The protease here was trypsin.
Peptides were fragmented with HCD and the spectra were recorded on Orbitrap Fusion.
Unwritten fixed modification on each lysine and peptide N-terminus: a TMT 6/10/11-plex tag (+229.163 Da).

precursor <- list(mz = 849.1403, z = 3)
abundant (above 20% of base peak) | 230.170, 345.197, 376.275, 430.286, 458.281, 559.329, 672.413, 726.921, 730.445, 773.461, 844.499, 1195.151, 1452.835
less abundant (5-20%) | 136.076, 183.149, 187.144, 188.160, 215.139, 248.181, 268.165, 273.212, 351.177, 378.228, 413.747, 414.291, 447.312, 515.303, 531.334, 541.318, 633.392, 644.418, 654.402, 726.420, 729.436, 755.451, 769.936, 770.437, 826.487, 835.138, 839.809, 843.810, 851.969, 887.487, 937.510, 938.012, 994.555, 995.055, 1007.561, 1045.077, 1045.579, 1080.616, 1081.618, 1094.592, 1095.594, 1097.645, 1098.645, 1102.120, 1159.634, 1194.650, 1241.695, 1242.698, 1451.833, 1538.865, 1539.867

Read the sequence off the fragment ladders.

Since the precursor at m/z 849.1403 has charge 3+, its neutral mass is 2544.399 Da.

Reading from the C-terminal end, the y series starts at water plus a proton (19.018):
y1 376.275: +357.257 = K(+229.16)
y2 447.312: +71.037 = A
y3 633.392: +186.080 = W
y4 730.445: +97.053 = P
y ion 1097.645: +367.200 = residues left unassigned
y ion 1241.695: +144.050 = a gap that may be G + S (this step gives no order)
y ion 1451.833: +210.138 = a gap that may be L/I + P (this step gives no order)
y ion 1538.865: +87.032 = S
MH+ exceeds the last y ion by 1006.54, corresponding to residues left unassigned

b ladder, starting at 1.007 for a proton, read from the N-terminus:
b1 345.197: +344.190 = D with the terminal +229.16
b2 458.281: +113.084 = L/I
b3 559.329: +101.048 = T
b4 672.413: +113.084 = L/I
b5 773.461: +101.048 = T
b6 844.499: +71.038 = A
b7 1007.561: +163.062 = Y
b8 1094.592: +87.031 = S

Together the steps give DLTLTAYS[gap 210.138][gap 144.050][gap 367.200]PWAK, with each open stretch written as its mass. L stands for leucine or isoleucine, which have the same mass.

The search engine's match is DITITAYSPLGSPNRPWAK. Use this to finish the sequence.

210.138 Da is PL, whose residues add up to 210.137.
144.050 Da is GS, whose residues add up to 144.053.
367.200 Da is PNR, whose residues add up to 367.197.
Whole peptide: calculated 2544.411 Da, measured 2544.399.

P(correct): 0.99
Fragment assignments:
136.076 → immonium Y
187.144 → int IT-CO
215.139 → int IT
230.170 → whole tag
268.165 → int PLG
345.197 → b1
376.275 → y1
430.286 → a2
447.312 → y2
458.281 → b2
531.334 → a3
541.318 → b3-H2O
559.329 → b3
633.392 → y3
644.418 → a4
654.402 → b4-H2O
672.413 → b4
726.420 → y11 2+
726.921 → y11 2+ isotope
730.445 → y4
755.451 → b5-H2O
769.936 → y12 2+
770.437 → y12 2+ isotope
773.461 → b5
826.487 → b6-H2O
844.499 → b6
937.510 → y15 2+
1007.561 → b7
1080.616 → y7-NH3
1081.618 → y7-NH3 isotope
1094.592 → b8
1095.594 → b8 isotope
1097.645 → y7
1098.645 → y7 isotope
1241.695 → y9
1242.698 → y9 isotope
1451.833 → y11
1452.835 → y11 isotope
1538.865 → y12
1539.867 → y12 isotope